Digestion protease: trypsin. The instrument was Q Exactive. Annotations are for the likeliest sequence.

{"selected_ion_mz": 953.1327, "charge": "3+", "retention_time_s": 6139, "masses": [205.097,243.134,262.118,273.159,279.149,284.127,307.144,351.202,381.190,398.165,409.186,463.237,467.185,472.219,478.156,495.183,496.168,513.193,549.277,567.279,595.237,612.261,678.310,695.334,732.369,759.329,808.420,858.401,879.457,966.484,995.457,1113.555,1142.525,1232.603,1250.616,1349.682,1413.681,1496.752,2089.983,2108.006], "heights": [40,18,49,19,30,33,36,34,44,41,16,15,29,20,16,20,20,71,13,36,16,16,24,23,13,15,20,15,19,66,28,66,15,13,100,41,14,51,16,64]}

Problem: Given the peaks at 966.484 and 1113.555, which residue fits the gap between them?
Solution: Gap: 147.071 | Match: phenylalanine (F) | Residue mass: 147.068

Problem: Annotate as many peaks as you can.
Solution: [(1250.62, "y11+"), (513.19, "internal PGEND"), (966.48, "y9+"), (1113.56, "y10+"), (2108.01, "y19+"), (1496.75, "y13+"), (262.12, "b3+"), (381.19, "a4+"), (398.17, "internal PGEN"), (1349.68, "y12+"), (205.10, "b2+"), (567.28, "y5+"), (351.20, "y3+"), (678.31, "y6-NH3+"), (695.33, "y6+"), (808.42, "y7+"), (879.46, "y8+"), (243.13, "internal IE"), (409.19, "b4+"), (2089.98, "y19-H2O+"), (612.26, "internal PGENDV"), (1232.60, "y11-H2O+"), (732.37, "b7-H2O+")]

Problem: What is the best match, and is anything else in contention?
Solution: GFGFIEVPGENDVFVHFSAIQSEGFK (99%)

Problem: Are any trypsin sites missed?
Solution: Zero missed sites.